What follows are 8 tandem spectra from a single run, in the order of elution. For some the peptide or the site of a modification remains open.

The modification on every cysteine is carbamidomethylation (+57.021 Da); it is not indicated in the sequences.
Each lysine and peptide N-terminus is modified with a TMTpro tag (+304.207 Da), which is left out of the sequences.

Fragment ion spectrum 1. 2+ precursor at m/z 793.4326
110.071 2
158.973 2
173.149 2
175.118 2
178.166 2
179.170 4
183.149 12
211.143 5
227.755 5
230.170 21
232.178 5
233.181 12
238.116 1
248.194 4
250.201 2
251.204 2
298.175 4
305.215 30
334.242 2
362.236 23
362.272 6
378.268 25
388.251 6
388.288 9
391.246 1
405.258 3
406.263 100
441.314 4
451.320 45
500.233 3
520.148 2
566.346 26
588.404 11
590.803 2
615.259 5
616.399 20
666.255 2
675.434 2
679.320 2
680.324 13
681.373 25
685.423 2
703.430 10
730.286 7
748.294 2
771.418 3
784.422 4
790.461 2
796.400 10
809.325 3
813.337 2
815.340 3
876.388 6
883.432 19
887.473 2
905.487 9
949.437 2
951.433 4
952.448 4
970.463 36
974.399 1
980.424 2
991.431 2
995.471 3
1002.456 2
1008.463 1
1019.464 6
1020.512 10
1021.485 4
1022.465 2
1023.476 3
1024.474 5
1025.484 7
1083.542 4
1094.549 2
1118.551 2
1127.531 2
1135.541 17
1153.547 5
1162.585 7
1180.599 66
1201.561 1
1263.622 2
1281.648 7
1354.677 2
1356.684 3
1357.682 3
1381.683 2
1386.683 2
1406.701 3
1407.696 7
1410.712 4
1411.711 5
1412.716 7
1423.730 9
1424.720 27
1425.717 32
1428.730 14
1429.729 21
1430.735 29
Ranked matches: {"TPISSDDDK": "99%"}
Matched peaks: 183.149 [internal PI-CO], 211.143 [internal PI], 298.175 [internal PIS], 305.215 [tag ion], 378.268 [a1], 406.263 [b1], 451.320 [y1], 500.233 [internal PISSD], 566.346 [y2], 588.404 [a3], 590.803 [y8²⁺], 615.259 [internal PISSDD], 616.399 [b3], 675.434 [a4], 681.373 [y3], 685.423 [b4-H2O], 703.430 [b4], 784.422 [precursor-H2O²⁺], 790.461 [b5], 796.400 [y4], 883.432 [y5], 887.473 [b6-H2O], 905.487 [b6], 952.448 [y6-H2O], 970.463 [y6], 1020.512 [b7], 1083.542 [y7], 1135.541 [b8], 1162.585 [y8-H2O], 1180.599 [y8]

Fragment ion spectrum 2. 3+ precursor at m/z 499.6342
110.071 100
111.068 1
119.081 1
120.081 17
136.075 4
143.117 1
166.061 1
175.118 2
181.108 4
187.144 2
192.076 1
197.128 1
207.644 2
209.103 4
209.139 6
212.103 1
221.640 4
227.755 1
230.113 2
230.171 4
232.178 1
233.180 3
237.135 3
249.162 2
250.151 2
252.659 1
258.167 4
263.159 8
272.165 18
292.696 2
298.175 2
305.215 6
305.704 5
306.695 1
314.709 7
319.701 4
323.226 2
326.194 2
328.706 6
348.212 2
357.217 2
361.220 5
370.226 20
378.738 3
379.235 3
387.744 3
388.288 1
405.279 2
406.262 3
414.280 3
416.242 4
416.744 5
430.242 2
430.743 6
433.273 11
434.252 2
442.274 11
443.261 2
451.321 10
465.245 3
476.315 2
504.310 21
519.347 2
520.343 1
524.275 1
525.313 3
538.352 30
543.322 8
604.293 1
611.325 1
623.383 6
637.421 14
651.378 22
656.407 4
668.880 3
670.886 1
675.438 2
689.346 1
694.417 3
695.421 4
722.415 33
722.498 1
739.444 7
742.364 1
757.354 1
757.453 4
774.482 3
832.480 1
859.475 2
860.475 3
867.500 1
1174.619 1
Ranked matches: {"QAFAHVSK selected as M+1": "99%"}
Matched peaks: 110.071 [H immonium], 120.081 [F immonium], 181.108 [internal AH-CO], 209.103 [internal AH], 209.139 [internal HV-CO], 237.135 [internal HV], 305.215 [tag ion], 378.738 [y4-H2O²⁺], 387.744 [y4²⁺], 405.279 [a1], 430.242 [b5²⁺], 430.743 [b5²⁺ M+1], 433.273 [b1], 451.321 [y1], 476.315 [a2], 504.310 [b2], 520.343 [y2-H2O], 538.352 [y2], 623.383 [a3], 637.421 [y3], 651.378 [b3], 694.417 [a4], 695.421 [a4 M+1], 722.415 [b4], 757.453 [y4-NH3], 774.482 [y4], 859.475 [b5], 860.475 [b5 M+1]

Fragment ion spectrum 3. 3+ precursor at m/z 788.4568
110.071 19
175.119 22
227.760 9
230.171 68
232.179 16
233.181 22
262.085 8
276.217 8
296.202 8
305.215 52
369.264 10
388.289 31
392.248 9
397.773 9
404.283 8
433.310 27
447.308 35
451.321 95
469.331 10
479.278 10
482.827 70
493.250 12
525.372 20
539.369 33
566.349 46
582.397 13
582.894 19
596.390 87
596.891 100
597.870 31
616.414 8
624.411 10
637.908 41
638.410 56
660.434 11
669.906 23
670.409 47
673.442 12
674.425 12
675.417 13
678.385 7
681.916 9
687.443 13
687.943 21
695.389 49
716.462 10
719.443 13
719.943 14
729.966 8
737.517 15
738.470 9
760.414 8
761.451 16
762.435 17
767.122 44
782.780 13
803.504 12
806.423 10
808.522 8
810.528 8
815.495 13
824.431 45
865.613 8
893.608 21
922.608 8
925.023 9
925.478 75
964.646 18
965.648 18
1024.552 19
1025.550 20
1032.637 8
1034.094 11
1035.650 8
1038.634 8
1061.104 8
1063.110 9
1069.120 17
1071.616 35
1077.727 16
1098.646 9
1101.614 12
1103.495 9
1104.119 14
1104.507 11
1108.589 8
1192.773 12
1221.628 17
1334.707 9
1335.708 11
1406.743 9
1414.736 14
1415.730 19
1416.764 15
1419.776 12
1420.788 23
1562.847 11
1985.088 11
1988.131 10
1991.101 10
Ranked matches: {"KGVAINM(+15.99)VTEEDK selected as M+1": "99%"}
Matched peaks: 305.215 [tag ion], 369.264 [b1²⁺], 397.773 [b2²⁺], 433.310 [y1-H2O], 447.308 [b3²⁺], 451.321 [y1], 482.827 [b4²⁺], 539.369 [b5²⁺], 566.349 [y2], 596.390 [b6²⁺], 596.891 [b6²⁺ M+1], 669.906 [b7²⁺], 670.409 [b7²⁺ M+1], 695.389 [y3], 719.443 [b8²⁺], 719.943 [b8²⁺ M+1], 737.517 [b1], 761.451 [b9-NH3²⁺], 806.423 [y4-H2O], 824.431 [y4], 865.613 [a3], 893.608 [b3], 925.478 [y5], 964.646 [b4], 965.648 [b4 M+1], 1024.552 [y6], 1025.550 [y6 M+1], 1077.727 [b5], 1221.628 [y8-CH4SO], 1334.707 [y9-CH4SO], 1335.708 [y9-CH4SO M+1]

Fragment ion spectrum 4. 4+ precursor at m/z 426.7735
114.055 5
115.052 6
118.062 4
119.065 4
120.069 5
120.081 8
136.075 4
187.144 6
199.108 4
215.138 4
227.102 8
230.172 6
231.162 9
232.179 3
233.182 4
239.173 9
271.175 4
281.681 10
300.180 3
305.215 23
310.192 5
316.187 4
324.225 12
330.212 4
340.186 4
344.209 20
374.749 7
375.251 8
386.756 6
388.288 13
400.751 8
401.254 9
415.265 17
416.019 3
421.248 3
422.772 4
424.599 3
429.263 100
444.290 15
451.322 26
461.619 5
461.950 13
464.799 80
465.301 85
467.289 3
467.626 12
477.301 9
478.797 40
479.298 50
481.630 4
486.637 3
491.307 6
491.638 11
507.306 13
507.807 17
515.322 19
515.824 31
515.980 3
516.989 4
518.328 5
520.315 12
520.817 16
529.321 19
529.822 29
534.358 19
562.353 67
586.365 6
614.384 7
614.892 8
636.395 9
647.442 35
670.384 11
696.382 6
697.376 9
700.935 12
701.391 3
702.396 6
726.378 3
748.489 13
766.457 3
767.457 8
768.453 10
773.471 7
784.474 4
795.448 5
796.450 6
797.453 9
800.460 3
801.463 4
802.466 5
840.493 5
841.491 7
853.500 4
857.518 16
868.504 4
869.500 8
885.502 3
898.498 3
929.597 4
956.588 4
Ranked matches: {"RPELGVTLT(-18.01)K": "90%"}
Matched peaks: 231.162 [b1²⁺], 271.175 [b2-NH3²⁺], 305.215 [tag ion], 324.225 [y3²⁺], 340.186 [internal PEL], 344.209 [b3²⁺], 374.749 [y4²⁺], 400.751 [b4²⁺], 401.254 [b4²⁺ M+1], 429.263 [b5²⁺], 451.322 [y1], 478.797 [b6²⁺], 520.315 [b7-H2O²⁺], 529.321 [b7²⁺], 534.358 [y2], 647.442 [y3], 670.384 [b3-NH3], 748.489 [y4], 840.493 [b5-NH3], 857.518 [b5], 956.588 [b6]

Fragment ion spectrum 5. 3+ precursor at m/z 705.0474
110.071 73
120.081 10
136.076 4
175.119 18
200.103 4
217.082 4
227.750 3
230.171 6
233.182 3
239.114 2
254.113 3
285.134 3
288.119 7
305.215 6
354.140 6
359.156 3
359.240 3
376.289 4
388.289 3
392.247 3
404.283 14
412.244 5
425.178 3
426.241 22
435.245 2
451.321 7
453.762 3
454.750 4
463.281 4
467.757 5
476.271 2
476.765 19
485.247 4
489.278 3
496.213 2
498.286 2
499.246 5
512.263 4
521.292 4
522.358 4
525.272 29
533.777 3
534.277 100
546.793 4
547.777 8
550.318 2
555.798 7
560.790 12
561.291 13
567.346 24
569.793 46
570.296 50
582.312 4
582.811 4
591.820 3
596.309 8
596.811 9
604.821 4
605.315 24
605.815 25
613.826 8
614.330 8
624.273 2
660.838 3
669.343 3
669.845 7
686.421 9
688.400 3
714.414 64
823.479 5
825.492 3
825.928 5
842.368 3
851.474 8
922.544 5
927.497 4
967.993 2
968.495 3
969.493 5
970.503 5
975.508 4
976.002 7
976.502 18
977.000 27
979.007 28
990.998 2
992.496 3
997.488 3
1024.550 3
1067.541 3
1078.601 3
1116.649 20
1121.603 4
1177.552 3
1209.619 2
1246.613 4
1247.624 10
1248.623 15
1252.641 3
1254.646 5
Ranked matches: {"SAPAGASEPPPPGGVGLGIR + a sodium ion in place of a proton (+21.982 Da) (site open)": "30%"}
Matched peaks: 175.119 [y1], 305.215 [tag ion], 392.247 [b1], 463.281 [b2], 550.318 [y12-NH3²⁺], 669.343 [y14-NH3²⁺], 688.400 [b5], 825.492 [y9], 825.928 [y18²⁺], 922.544 [y10], 969.493 [a8], 970.503 [a8 M+1], 997.488 [b8], 1116.649 [y12]

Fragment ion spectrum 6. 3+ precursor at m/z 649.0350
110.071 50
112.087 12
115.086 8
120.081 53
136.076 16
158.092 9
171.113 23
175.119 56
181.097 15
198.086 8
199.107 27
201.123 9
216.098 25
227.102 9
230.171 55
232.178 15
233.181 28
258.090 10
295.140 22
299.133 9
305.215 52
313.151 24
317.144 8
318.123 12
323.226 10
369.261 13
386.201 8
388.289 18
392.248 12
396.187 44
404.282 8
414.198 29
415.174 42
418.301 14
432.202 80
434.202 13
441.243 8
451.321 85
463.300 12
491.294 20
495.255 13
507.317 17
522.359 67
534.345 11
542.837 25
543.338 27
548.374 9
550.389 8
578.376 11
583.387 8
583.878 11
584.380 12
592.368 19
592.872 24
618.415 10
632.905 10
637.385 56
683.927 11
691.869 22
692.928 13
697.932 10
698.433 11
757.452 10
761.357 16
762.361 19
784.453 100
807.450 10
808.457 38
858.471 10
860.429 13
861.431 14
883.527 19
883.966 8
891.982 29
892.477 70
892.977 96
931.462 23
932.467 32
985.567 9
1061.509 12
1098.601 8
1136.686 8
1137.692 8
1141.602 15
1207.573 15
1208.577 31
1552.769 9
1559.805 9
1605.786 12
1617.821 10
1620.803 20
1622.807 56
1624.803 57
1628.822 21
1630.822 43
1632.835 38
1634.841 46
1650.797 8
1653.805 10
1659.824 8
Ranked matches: {"KFEAVLSEPCR selected as M+1": "99%"}
Matched peaks: 112.087 [R-NH3 immonium], 120.081 [F immonium], 158.092 [y1-NH3], 175.119 [y1], 305.215 [tag ion], 318.123 [y2-NH3], 369.261 [b1²⁺], 415.174 [y3-NH3], 432.202 [y3], 507.317 [b3²⁺], 542.837 [b4²⁺], 543.338 [b4²⁺ M+1], 592.368 [b5²⁺], 592.872 [b5²⁺ M+1], 761.357 [y6], 762.361 [y6 M+1], 860.429 [y7], 861.431 [y7 M+1], 931.462 [y8], 932.467 [y8 M+1], 1207.573 [y10], 1208.577 [y10 M+1]

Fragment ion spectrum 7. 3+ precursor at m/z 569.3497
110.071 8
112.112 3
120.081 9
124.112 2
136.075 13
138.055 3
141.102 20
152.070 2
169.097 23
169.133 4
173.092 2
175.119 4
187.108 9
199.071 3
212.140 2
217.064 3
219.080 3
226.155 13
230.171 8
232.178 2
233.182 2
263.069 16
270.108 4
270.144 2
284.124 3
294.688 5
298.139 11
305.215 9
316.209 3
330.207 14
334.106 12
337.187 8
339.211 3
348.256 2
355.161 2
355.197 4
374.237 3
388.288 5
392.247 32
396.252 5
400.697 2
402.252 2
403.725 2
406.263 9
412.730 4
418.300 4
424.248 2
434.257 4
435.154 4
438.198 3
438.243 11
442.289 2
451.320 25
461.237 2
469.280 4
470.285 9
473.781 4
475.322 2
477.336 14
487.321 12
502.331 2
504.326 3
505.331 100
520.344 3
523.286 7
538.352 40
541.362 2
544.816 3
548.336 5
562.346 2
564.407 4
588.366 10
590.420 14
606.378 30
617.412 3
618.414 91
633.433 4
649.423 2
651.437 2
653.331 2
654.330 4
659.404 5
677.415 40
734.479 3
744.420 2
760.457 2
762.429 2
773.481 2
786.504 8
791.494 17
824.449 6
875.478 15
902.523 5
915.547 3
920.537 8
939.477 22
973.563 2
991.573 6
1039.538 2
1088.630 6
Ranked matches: {"SLIPAEGT(-18.01)LSK": "90%"}
Matched peaks: 141.102 [internal PA-CO], 169.097 [internal PA], 270.108 [internal EGT(-18.01)], 298.139 [internal PAE], 305.215 [tag ion], 355.161 [internal PAEG], 392.247 [b1], 396.252 [y5²⁺], 438.198 [internal PAEGT(-18.01)], 451.320 [y1], 477.336 [a2], 487.321 [b2-H2O], 505.331 [b2], 520.344 [y2-H2O], 538.352 [y2], 544.816 [y8²⁺], 590.420 [a3], 618.414 [b3], 651.437 [y3], 734.479 [y4], 773.481 [y5-H2O], 786.504 [b5], 791.494 [y5], 902.523 [y6-H2O], 915.547 [b6], 920.537 [y6], 973.563 [y7-H2O], 991.573 [y7], 1088.630 [y8]

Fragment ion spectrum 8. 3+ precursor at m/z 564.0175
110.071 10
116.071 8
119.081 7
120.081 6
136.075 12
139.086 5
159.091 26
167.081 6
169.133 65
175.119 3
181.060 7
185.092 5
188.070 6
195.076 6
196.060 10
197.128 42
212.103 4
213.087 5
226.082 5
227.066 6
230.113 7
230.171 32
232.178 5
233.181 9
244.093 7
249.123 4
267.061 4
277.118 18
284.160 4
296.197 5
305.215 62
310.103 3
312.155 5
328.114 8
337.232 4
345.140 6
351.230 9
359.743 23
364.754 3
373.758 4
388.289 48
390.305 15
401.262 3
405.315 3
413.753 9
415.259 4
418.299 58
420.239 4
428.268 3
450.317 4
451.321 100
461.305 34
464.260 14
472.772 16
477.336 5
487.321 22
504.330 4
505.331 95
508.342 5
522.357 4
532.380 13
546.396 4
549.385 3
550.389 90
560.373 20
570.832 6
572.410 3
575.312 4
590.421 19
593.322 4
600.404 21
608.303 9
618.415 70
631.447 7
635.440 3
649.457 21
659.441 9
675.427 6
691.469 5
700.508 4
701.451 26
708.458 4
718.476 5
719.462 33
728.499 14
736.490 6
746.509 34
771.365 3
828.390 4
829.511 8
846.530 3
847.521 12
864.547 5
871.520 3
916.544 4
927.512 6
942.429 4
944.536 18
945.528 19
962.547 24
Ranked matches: no peptide assigned

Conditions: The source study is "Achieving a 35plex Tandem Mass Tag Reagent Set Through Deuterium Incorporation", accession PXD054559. Sample: Homo sapiens. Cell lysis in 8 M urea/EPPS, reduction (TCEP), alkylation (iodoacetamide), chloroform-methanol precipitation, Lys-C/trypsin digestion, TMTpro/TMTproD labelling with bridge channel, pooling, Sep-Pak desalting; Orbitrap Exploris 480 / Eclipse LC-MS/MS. Experimental condition: material: cells. Peptides were produced with trypsin as the protease. Fragmentation method: HCD.